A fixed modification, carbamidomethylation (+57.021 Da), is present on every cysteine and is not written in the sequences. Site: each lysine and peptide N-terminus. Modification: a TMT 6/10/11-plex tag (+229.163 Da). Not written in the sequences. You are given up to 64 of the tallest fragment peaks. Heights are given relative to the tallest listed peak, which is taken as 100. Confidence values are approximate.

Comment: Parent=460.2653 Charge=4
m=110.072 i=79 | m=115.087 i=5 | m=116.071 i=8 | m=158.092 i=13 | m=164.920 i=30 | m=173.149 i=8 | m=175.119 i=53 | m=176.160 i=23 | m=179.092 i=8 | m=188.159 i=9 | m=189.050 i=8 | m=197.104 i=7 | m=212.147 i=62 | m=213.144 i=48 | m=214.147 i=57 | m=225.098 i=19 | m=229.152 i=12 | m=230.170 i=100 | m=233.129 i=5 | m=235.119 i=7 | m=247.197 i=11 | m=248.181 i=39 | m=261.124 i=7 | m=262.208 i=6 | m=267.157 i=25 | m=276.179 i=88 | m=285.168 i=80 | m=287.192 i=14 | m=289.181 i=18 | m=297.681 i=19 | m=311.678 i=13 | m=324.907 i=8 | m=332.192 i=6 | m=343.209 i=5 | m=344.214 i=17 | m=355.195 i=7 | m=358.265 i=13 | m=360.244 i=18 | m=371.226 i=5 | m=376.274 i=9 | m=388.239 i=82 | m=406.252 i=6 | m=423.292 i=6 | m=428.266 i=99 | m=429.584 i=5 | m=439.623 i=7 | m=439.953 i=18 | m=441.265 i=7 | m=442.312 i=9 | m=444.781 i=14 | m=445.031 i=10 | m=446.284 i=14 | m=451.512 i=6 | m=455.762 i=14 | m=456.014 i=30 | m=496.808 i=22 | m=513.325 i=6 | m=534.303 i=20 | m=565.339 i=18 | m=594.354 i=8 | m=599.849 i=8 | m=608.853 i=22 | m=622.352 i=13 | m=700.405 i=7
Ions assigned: 230.170 (intact tag), 388.239 (b2), 110.072 (immonium H), 175.119 (y1), 456.014 (p-NH3 4+), 496.808 (y6 2+), 608.853 (y8 2+), 534.303 (y4), 565.339 (y7 2+), 360.244 (a2), 446.284 (y5 2+), 455.762 (p-H2O 4+), 287.192 (b1), 622.352 (b4), 311.678 (b4 2+), 158.092 (y1-NH3), 594.354 (a4), 599.849 (y8-H2O 2+), 355.195 (b5 2+)
Peptide candidates:
#1 GTPHSHTKPYVR: 0.99
Elemental formula: C77[13C]8H134N22[15N]2O21
Explained intensity: 38%
Taxon: Mus musculus
Measured neutral mass: 1837.032 Da
Peptide ends: one end was not made by the enzyme

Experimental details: Sampled organism(s): Mus musculus. Experimental condition: material: CD4+ T cell blasts; extract: streptavidin affinity purification; mixed: p110δ-AviTag vs control pull-down, unstimulated vs TCR-stimulated. The protease here was trypsin. The peptide ions were fragmented by HCD; the mass spectrometer was Q Exactive Plus.